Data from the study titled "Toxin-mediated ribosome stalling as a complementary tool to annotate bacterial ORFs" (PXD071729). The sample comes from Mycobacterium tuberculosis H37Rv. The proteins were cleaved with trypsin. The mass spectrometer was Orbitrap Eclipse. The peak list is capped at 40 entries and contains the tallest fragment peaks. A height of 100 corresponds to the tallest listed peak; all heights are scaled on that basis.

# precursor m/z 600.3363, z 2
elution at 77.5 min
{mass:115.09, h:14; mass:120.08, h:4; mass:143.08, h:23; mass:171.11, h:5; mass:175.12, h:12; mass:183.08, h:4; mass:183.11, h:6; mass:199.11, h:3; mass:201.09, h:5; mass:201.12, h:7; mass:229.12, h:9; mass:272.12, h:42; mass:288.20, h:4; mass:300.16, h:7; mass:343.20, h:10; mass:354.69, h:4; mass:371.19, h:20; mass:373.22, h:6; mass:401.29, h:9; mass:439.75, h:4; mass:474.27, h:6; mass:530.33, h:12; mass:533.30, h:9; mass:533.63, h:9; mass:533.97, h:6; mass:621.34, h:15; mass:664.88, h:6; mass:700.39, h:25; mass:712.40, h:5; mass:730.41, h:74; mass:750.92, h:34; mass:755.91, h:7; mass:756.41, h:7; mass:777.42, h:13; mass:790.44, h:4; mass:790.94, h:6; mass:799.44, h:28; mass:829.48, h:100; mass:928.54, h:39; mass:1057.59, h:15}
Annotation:
175.12: y1 +R
288.20: y2 +L
401.29: y3 +L
530.33: y4 +E
730.41: y6 +EA
829.48: y7 +V
928.54: y8 +V
1057.59: y9 +E
143.08: b2 +AA
272.12: b3 +E
371.19: b4 +V
712.40: y6-H2O
115.09: a2
343.20: a4
183.08: int AE-H2O
201.09: int AE
201.12: int EV-CO
229.12: int EV
300.16: int AEV
Proposed sequence: AAEVVEAELLR [secure, 99%]
Modified residues: none
Molecular formula: C52H90N14O18
Share of listed intensity explained: 66%
Cleavages seen: 8 of 10
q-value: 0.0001
Measured neutral mass: 1198.658 Da
Residues whose order the peaks leave open: E6-A7